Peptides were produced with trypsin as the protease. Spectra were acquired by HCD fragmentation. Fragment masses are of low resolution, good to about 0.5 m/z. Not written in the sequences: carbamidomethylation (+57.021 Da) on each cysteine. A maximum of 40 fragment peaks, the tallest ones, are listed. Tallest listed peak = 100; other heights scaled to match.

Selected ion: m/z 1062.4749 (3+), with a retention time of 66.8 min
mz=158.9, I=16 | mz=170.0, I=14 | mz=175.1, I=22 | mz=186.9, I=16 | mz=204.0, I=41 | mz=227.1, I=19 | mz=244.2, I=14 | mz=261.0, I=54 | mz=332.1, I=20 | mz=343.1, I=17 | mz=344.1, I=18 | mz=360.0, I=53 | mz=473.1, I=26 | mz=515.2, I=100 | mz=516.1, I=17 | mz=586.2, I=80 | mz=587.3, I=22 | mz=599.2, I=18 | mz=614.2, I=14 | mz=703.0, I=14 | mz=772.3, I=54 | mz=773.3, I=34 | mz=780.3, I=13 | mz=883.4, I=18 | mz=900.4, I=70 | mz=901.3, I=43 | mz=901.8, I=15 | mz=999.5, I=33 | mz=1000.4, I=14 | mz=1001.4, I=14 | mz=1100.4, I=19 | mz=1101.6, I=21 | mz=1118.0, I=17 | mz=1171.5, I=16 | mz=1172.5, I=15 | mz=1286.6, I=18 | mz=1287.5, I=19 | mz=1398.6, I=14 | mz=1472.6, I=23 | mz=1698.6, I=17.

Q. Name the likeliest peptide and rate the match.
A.
  (carb)-CGVLDDETQLAGGAGPEGEDATVQWAPQDR: 0.90

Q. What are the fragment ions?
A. 175.1 [y1], 515.2 [y4], 586.2 [y5], 772.3 [y6], 900.4 [y7], 999.5 [y8], 1100.4 [y9], 1171.5 [y10], 1286.6 [y11], 1472.6 [y13], 1698.6 [y15], 204.0 [b1], 261.0 [b2], 360.0 [b3], 473.1 [b4], 883.4 [y7-NH3], 1398.6 [y12-NH3], 1118.0 [y22-H2O^2], 332.1 [a3], 343.1 [b3-NH3 or b6-H2O^2], 158.9 [imm(W)], 516.1 [y4 isotope], 587.3 [y5 isotope], 773.3 [y6 isotope], 901.3 [y7 isotope], 1000.4 [y8 isotope]

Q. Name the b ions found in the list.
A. b1, b2, b3 and b4.

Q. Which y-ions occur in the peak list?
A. y1, y4, y5, y6, y7, y8, y9, y10, y11, y13 and y15.